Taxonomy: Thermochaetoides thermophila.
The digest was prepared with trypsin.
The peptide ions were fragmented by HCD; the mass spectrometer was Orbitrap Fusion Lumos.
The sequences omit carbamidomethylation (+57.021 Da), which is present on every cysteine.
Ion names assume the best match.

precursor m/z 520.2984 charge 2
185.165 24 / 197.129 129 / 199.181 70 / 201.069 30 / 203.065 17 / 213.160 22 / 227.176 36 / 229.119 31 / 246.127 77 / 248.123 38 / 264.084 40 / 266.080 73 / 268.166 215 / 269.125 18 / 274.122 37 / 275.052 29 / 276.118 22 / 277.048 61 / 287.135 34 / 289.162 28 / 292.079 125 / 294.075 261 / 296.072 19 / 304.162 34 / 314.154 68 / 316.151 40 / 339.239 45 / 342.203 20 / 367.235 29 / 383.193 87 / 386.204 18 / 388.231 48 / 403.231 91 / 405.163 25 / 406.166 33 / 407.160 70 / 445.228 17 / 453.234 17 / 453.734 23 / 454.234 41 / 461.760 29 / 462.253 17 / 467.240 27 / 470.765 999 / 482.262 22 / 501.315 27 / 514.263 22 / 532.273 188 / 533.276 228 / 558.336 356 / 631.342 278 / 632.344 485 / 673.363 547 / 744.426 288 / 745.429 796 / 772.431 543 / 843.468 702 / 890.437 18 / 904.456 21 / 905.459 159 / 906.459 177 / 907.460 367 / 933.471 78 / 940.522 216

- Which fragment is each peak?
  {"y2": 289.16, "y3": 388.23, "y4": 501.32, "y5": 558.34, "y6": 673.36, "y7": 772.43, "y8": 843.47, "y9": 940.52, "y9++": 470.77, "b2": 197.13, "b3": 268.17, "b4": 367.24, "b5": 482.26, "y9-H2O++": 461.76, "y9-NH3++": 462.25, "a4": 339.24, "internal LV-CO": 185.17, "internal LV": 213.16, "internal PAVD": 383.19}

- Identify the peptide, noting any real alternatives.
  VPAVDGLVNR, very strong, 99%

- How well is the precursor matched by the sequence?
  The deviation from the calculated m/z of 520.2984 is +0.1 ppm.